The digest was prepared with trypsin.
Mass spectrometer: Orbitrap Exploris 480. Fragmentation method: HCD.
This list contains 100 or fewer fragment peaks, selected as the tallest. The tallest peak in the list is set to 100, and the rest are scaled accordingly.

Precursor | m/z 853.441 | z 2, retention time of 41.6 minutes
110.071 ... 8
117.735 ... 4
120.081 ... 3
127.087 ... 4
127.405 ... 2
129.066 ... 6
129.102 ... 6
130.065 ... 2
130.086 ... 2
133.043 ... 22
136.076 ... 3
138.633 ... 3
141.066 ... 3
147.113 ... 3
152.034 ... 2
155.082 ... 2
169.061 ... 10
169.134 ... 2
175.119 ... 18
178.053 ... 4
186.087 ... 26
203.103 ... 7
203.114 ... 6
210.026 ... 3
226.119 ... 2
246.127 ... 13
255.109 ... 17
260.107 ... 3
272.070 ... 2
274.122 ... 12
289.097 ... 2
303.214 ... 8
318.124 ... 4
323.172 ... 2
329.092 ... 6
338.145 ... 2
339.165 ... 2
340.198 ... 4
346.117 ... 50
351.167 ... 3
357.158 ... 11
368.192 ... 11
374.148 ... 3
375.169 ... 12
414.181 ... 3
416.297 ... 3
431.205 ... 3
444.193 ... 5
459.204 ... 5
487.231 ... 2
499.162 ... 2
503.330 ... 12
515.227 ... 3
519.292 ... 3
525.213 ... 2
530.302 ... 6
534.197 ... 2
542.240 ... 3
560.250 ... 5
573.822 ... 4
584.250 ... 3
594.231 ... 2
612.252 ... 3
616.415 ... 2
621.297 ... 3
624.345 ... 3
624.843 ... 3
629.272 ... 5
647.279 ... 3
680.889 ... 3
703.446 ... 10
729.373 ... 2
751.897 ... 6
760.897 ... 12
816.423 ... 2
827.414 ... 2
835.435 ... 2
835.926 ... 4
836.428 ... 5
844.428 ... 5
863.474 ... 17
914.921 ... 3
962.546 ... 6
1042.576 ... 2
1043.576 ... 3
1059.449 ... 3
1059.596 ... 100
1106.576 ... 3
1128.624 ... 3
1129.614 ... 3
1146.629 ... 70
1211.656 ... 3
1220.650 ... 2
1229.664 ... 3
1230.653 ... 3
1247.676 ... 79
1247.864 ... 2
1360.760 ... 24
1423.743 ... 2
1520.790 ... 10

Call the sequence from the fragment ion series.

The neutral mass calculated from the precursor m/z 853.441 and charge 2+ is 1704.867 Da.

y series, C-terminal end first, starting from the mass of water plus a proton (19.018):
y1 175.119: +156.101 = R
y2 303.214: +128.095 = K
y3 416.297: +113.083 = L/I
y4 503.330: +87.033 = S
y5 616.415: +113.085 = L/I
y6 703.446: +87.031 = S
y7 863.474: +160.028 = C(+57.02)
y8 962.546: +99.072 = V
y9 1059.596: +97.050 = P
y10 1146.629: +87.033 = S
y11 1247.676: +101.047 = T
y12 1360.760: +113.084 = L/I
y13 1520.790: +160.030 = C(+57.02)
The last y ion falls 185.08 short of MH+, which corresponds to a mass that would fit A + N, or G + Q

Beginning at a proton (1.007), read the b ions from the N-terminus:
b2 186.087: +185.080 = a mass that would fit A + N, or G + Q
b3 346.117: +160.030 = C(+57.02)
b4 459.204: +113.087 = L/I
b5 560.250: +101.046 = T
b6 647.279: +87.029 = S

The steps fix <185.080>C(cam)LTSPVC(cam)SLSLKR, where a mass stands for residues that they leave open. L = Leu or Ile.

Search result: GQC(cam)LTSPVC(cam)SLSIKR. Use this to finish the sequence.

185.080: GQ, 185.080 by calculation
Its calculated mass is 1704.865 Da, and the precursor gives 1704.867.

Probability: 99%
Matched peaks: [(1059.60, "y9"), (1247.68, "y11"), (1146.63, "y10"), (346.12, "b3"), (186.09, "b2"), (1360.76, "y12"), (133.04, "C(cam) immonium"), (175.12, "y1"), (863.47, "y7"), (246.13, "int C(cam)L-CO"), (760.90, "y13 2+"), (375.17, "int C(cam)LT"), (274.12, "int C(cam)L"), (503.33, "y4"), (357.16, "int PVC(cam)"), (1520.79, "y13"), (703.45, "y6"), (169.06, "b2-NH3"), (303.21, "y2"), (530.30, "y9 2+"), (962.55, "y8"), (329.09, "b3-NH3"), (751.90, "y13-H2O 2+"), (844.43, "precursor-H2O 2+"), (560.25, "b5"), (459.20, "b4"), (444.19, "int SPVC(cam)"), (629.27, "b6-H2O"), (573.82, "y10 2+"), (318.12, "a3"), (260.11, "int VC(cam)"), (431.21, "a4"), (416.30, "y3"), (1128.62, "y10-H2O"), (647.28, "b6"), (1230.65, "y11-NH3"), (542.24, "b5-H2O"), (1229.66, "y11-H2O"), (680.89, "y12 2+"), (624.84, "y11 2+ iso1"), (624.35, "y11 2+"), (616.42, "y5"), (289.10, "int QC(cam)"), (1042.58, "y9-NH3")]